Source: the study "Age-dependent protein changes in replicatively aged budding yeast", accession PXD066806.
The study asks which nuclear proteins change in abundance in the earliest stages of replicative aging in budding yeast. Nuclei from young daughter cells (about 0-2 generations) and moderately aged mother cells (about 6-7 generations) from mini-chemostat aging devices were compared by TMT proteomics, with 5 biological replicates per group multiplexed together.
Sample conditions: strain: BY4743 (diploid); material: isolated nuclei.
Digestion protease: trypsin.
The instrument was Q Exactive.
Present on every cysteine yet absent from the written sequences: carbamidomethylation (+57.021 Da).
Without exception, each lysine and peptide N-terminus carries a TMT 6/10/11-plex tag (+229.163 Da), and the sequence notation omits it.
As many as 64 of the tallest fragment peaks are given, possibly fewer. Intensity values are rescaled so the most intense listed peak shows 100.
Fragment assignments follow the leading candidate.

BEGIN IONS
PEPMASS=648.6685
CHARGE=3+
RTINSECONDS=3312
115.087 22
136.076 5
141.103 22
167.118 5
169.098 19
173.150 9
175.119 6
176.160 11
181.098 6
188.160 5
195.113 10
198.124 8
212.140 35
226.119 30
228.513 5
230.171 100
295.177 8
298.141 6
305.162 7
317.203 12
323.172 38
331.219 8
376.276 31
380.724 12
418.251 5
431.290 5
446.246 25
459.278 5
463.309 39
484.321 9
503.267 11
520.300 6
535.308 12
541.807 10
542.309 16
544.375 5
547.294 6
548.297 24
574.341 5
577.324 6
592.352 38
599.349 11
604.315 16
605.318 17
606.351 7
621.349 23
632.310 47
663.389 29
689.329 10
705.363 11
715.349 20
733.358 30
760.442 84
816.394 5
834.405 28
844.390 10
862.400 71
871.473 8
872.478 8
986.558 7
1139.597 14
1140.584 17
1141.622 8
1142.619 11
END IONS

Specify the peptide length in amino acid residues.
Peptide length = 14 residues.

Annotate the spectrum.
230.171: intact tag, 760.442: y5, 862.400: b6, 632.310: b4, 463.309: y2, 323.172: internal PPQ, 592.352: y3, 376.276: y1, 733.358: b5, 226.119: internal PQ, 663.389: y4, 834.405: a6, 446.246: b2, 141.103: internal PA-CO, 715.349: b5-H2O, 169.098: internal PA, 604.315: a4, 380.724: y5++, 317.203: b1, 503.267: b3, 705.363: a5, 195.113: internal PP, 844.390: b6-H2O, 541.807: y8++, 198.124: internal PQ-CO, 871.473: y6-NH3, 298.141: internal PAE, 574.341: y3-H2O, 167.118: internal PP-CO, 418.251: a2

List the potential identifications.
- SEGETEPPQPAESK	0.99